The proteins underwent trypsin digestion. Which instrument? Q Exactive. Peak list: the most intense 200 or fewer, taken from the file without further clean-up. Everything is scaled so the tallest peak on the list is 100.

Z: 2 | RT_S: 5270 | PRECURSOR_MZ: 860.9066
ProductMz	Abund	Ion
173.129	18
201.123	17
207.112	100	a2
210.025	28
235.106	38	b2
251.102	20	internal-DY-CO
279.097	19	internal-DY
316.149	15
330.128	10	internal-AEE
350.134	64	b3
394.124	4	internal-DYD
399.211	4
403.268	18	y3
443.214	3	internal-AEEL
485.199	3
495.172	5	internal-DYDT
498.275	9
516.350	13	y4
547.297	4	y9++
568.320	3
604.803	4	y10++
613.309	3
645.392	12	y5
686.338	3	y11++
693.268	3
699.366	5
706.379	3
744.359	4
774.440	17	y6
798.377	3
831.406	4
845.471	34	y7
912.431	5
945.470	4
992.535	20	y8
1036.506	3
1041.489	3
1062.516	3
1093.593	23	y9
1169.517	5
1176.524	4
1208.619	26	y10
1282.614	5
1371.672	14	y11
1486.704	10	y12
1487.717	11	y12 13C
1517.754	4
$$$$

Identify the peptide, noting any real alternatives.
SFDYDTFAEELKQK
Conf.: 0.99